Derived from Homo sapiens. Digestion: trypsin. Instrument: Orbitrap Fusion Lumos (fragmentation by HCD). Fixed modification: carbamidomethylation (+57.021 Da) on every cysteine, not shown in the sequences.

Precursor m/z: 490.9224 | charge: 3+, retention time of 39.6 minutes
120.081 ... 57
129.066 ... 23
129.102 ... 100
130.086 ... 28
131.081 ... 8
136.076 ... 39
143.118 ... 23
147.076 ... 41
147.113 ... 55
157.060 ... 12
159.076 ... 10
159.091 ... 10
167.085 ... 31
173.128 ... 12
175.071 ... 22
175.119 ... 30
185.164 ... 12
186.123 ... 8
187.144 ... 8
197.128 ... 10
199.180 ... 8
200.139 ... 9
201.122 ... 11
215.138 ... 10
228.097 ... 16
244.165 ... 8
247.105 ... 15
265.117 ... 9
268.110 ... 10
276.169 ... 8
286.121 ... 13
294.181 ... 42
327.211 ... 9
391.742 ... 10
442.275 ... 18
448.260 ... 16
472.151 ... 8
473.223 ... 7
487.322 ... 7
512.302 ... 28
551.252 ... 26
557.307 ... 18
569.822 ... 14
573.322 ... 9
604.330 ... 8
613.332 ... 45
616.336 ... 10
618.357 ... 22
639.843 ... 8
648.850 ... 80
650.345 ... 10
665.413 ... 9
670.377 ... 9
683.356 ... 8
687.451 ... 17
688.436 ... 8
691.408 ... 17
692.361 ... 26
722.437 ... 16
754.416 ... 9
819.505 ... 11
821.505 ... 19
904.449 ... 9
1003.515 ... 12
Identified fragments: y1 (147.113); y2 (294.181); y3^2 (197.128); y6 (691.408); y7 (819.505); y9^2 (512.302); y10^2 (569.822); y11^2 (613.332); y12^2 (648.850); y13^2 (692.361); b2 (175.071); y1-18 (129.102); y1-17 (130.086); y2-18 (276.169); y11-18^2 (604.330); y12-18^2 (639.843); y13-18^2 (683.356); b2-18 (157.060); b3-18 (228.097); a2 (147.076); int(SA-28) (131.081); int(SA) (159.076); int(KA) (200.139); imm. F (120.081)
Proposed peptides: {"SSASDGFKANLVFK": "99%"}
Elemental formula: C66H103N17O21; Matched intensity: 54%; Bonds covered: 10 of 13; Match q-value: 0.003; Observed mass: 1469.745 Da